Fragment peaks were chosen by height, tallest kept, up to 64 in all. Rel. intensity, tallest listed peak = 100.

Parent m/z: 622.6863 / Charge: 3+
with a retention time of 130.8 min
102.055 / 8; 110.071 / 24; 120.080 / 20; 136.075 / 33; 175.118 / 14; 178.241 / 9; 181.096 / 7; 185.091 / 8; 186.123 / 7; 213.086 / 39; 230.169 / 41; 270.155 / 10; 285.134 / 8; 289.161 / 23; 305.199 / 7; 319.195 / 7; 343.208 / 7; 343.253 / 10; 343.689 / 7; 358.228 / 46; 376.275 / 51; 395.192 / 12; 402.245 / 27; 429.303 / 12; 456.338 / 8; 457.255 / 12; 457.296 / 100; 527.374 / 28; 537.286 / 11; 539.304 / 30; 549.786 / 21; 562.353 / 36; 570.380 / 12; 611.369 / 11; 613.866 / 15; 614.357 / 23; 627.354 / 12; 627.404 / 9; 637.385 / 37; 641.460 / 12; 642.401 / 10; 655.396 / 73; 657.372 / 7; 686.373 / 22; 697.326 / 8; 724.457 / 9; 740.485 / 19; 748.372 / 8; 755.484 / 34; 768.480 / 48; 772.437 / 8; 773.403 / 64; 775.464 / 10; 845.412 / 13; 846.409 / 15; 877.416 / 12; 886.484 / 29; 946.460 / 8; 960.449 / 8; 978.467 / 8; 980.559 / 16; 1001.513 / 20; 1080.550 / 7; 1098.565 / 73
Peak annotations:
175.118,y1
289.161,y3
402.245,y4
539.304,y5
270.155,y5++
686.373,y6
343.689,y6++
773.403,y7
886.484,y8
1001.513,y9
1098.565,y10
549.786,y10++
358.228,b1
457.296,b2
655.396,b4
768.480,b5
980.559,b7
1080.550,y10-H2O
637.385,b4-H2O
429.303,a2
627.404,a4
740.485,a5
185.091,internal PD-CO
213.086,internal PD
285.134,internal FH
697.326,internal PDISFH
110.071,Imm-H
120.080,Imm-F
230.169,tag ion
Candidate: (tmt)-QVPTLPDISFHLGGR
Match confidence: 0.99
Modified residues: a TMT 6/10/11-plex tag on the N-terminus; From protein: renin (REN, A0ABI7Z074); Protein positions: 328-342; Order not shown by the fragments: P3-T4

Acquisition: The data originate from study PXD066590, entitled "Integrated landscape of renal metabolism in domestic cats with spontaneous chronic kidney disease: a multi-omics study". Material from Felis catus was analysed. Sample conditions: material: kidney cortex. The peptides come from proteins digested with trypsin. Acquisition was done on Orbitrap Fusion Lumos.